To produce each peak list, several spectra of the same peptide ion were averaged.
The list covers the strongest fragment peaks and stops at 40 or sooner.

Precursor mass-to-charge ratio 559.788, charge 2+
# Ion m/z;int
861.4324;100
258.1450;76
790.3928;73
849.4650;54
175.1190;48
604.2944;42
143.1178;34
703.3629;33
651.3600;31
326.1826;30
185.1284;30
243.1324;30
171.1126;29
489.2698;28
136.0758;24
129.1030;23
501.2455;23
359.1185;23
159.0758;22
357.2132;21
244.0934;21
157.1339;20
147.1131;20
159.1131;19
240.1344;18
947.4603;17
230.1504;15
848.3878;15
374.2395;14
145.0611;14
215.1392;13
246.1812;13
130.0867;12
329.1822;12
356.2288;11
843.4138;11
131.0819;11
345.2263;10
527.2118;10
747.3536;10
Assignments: y1 147.11, y2 246.18, y3 374.24, y4 489.27, y5 604.29, y6 703.36, y7 790.39, y8 861.43, b2 145.06, b3 258.15, b4 329.18, y1-H2O 129.10, y1-NH3 130.09, y3-H2O 356.23, y3-NH3 357.21, y8-H2O 843.41, b3-H2O 240.13, a3 230.15, AS-CO internal 131.08, GI-CO internal 143.12, IA-CO internal 157.13, AS internal 159.08, GI internal 171.11, IA internal 185.13, DQ internal 244.09, DDQ internal 359.12
Putative IDs:
1) SGIASVDDQVK | 0.99
Mods: none | Elemental formula: C46H79N13O19 | Theoretical neutral mass: 1117.5615 Da | Share of listed intensity explained: 68% | Protein match: Potassium binding protein Kbp (kbp, P0ADE6) | Location: 78-88 | Organism: Escherichia coli

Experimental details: Taxonomy: Escherichia coli. Fragmentation was carried out by HCD.